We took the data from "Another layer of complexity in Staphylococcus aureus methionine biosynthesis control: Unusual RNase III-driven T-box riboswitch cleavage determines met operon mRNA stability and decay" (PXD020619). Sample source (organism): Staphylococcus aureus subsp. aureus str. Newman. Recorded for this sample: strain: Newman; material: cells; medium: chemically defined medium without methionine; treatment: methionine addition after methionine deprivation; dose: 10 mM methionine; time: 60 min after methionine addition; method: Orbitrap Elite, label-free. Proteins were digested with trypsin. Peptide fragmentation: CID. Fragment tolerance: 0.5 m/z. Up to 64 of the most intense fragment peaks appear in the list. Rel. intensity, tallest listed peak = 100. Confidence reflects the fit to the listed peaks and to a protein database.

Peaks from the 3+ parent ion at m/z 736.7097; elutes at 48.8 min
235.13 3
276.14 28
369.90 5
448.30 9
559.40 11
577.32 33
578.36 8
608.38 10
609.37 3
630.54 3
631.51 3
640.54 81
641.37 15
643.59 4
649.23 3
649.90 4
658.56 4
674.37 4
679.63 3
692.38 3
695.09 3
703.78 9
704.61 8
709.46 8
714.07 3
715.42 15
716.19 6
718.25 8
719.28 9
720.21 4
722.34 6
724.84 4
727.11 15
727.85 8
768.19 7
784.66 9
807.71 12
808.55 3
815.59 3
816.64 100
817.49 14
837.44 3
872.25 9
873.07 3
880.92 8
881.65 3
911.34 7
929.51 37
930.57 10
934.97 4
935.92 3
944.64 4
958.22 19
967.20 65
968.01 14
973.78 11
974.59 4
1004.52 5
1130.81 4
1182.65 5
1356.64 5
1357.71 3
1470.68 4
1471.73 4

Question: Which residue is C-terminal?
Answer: Arginine, symbol R.

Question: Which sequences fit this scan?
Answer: VYGKEPPGTPPM[Oxidation]TVPHLDTR
Confidence: very high

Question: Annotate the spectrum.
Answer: 235.13 -> a(2), 276.14 -> y(2), 369.90 -> y(6)²⁺, 448.30 -> b(4), 559.40 -> b(5)-H2O, 577.32 -> b(5), 578.36 -> b(5) iso1, 640.54 -> y(11)²⁺, 641.37 -> y(5), 674.37 -> b(6), 703.78 -> y(19)³⁺, 719.28 -> y(13)²⁺, 727.11 -> b(14)-H2O²⁺, 768.19 -> y(14)²⁺, 784.66 -> b(15)²⁺, 807.71 -> y(15)-H2O²⁺, 816.64 -> y(15)²⁺, 837.44 -> y(7), 872.25 -> y(16)-H2O²⁺, 880.92 -> y(16)²⁺, 929.51 -> b(9), 930.57 -> b(9) iso1, 958.22 -> b(18)-H2O²⁺, 967.20 -> b(18)²⁺, 973.78 -> y(18)²⁺, 1182.65 -> y(10), 1470.68 -> b(14), 1471.73 -> b(14) iso1

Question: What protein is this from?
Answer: Probable malate:quinone oxidoreductase 2 (mqo2, P65424), residues 288 to 307.

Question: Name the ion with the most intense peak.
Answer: m/z 816.64: y(15)²⁺, the last 15 residues (PPGTPPMTVPHLDTR), charge 2+.